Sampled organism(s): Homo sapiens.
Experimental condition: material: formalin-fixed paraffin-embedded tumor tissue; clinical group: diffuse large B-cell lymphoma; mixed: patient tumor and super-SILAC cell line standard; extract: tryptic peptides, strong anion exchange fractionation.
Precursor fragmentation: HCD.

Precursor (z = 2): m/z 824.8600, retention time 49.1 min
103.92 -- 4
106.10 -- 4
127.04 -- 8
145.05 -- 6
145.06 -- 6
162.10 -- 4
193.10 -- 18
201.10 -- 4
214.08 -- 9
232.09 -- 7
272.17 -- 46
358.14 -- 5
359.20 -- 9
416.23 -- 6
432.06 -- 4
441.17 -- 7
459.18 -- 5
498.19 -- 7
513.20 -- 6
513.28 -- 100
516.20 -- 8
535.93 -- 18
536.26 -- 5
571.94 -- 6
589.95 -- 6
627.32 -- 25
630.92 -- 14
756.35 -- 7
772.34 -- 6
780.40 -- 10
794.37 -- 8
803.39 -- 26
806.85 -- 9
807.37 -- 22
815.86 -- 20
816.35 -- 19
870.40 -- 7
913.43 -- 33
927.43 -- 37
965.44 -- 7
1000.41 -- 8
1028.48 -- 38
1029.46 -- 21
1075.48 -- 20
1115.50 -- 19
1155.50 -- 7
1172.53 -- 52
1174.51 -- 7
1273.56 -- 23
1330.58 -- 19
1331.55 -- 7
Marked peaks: {"b(2)": 145.06, "b(3)-H2O": 214.08, "b(3)": 232.09, "y(2)": 272.17, "b(5)-H2O": 358.14, "y(3)": 359.20, "y(4)": 416.23, "b(6)-H2O": 459.18, "y(5)": 513.28, "b(7)-H2O": 516.20, "y(6)": 627.32, "y(7)": 756.35, "y(17)-H2O++": 772.34, "precursor-H2O++": 815.86, "precursor-NH3++": 816.35, "y(8)": 870.40, "y(9)": 927.43, "y(10)": 1028.48, "y(11)": 1115.50, "y(12)-NH3": 1155.50, "y(12)": 1172.53, "y(13)": 1273.56, "y(14)": 1330.58}
Call: SGSSGTGSTGNQ[+0.9840]NPGSPR (80%); alternatively SGSSGTGSTGN[+0.9840]QNPGSPR (10%)
The peaks do not settle the modification site.
From protein: Fibrinogen alpha chain (FGA, P02671)
Location: 336-353
Measured neutral mass: 1647.705 Da